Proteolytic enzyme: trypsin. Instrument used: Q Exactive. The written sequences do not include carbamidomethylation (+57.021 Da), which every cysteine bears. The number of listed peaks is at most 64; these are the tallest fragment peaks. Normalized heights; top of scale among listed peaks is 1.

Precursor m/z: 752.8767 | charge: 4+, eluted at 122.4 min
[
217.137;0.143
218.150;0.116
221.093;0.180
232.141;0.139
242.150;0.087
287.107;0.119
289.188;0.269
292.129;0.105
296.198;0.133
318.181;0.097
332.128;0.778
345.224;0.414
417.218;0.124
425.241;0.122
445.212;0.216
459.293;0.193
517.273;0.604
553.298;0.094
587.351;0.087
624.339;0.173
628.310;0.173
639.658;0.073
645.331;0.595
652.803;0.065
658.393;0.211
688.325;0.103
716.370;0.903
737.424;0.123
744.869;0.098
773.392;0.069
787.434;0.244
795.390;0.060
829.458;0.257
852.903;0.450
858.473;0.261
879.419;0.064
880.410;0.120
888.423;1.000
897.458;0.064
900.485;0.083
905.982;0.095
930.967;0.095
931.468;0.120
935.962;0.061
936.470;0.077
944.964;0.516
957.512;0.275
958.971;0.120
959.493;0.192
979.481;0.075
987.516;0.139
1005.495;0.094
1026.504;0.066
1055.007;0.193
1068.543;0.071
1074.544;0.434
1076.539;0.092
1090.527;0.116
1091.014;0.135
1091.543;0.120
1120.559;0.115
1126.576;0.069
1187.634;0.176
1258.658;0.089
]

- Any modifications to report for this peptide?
  No reportable modification.

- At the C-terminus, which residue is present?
  It is arginine (R).

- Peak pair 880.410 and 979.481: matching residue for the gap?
  A residue mass of 99.068, that of valine (V), matches the observed gap of 99.071.

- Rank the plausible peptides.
  1. ALLGHSDADVGMHALTDAIYGALAQGDIGR: very strong

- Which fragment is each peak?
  [(232.141, "y2"), (345.224, "y3"), (517.273, "y5"), (645.331, "y6"), (716.370, "y7"), (829.458, "y8"), (900.485, "y9"), (957.512, "y10"), (880.410, "b9"), (979.481, "b10"), (652.803, "b13(2+)"), (688.325, "b14(2+)"), (744.869, "b15(2+)"), (795.390, "b16(2+)"), (852.903, "b17(2+)"), (888.423, "b18(2+)"), (944.964, "b19(2+)"), (1026.504, "b20(2+)"), (1055.007, "b21(2+)"), (1090.527, "b22(2+)"), (628.310, "y6-NH3"), (879.419, "b18-H2O(2+)"), (935.962, "b19-H2O(2+)"), (221.093, "int YG"), (242.150, "int GAL"), (292.129, "int YGA"), (936.470, "b19-H2O(2+) isotope")]

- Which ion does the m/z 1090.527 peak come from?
  Ion b22(2+) is the peak at m/z 1090.527: the first 22 residues (ALLGHSDADVGMHALTDAIYGA), charge 2+.

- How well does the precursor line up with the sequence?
  The m/z should be 752.8778 in theory, so the error is -1.5 ppm.

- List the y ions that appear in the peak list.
  y2, y3, y5, y6, y7, y8, y9 and y10.

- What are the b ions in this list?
  b9, b10, b13, b14, b15, b16, b17, b18, b19, b20, b21 and b22.